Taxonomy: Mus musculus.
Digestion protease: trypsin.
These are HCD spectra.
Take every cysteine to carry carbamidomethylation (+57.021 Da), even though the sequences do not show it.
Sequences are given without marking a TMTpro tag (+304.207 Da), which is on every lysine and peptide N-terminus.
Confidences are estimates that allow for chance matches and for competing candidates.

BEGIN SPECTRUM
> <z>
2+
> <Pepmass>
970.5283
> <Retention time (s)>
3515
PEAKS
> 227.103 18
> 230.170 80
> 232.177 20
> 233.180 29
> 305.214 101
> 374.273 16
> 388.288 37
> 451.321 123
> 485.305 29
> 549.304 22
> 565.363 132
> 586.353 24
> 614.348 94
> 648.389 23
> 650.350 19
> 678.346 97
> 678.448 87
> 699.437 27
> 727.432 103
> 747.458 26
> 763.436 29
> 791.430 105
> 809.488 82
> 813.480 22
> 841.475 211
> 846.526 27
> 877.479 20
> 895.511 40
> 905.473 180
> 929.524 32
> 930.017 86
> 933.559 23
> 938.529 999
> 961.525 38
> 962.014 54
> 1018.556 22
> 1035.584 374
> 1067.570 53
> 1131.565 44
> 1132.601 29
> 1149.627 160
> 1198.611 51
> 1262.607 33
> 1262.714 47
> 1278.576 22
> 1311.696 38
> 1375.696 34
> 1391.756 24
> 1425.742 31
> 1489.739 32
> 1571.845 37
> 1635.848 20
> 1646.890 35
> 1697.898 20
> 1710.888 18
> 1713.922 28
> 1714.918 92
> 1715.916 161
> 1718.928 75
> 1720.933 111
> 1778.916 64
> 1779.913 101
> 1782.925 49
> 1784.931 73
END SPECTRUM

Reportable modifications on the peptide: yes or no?
Yes, the peptide is modified: oxidation on M2.

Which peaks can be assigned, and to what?
451.321 is y1, 565.363 is y2, 678.448 is y3, 809.488 is y4, 938.529 is y5, 1035.584 is y6, 1149.627 is y7, 1262.714 is y8, 1391.756 is y9, 549.304 is b2, 678.346 is b3, 791.430 is b4, 905.473 is b5, 1131.565 is b7, 1262.607 is b8, 1375.696 is b9, 1489.739 is b10, 1018.556 is y6-17, 1132.601 is y7-17, 485.305 is b2-64, 614.348 is b3-64, 727.432 is b4-64, 841.475 is b5-64, 1067.570 is b7-64, 1198.611 is b8-64, 1311.696 is b9-64, 1425.742 is b10-64, 374.273 is a1, 650.350 is a3, 763.436 is a4, 877.479 is a5, 961.525 is prec-18^2, 962.014 is prec-17^2, 227.103 is PE internal, 305.214 is intact tag

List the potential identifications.
PM(+15.99)EINPEMLNK, probability 95%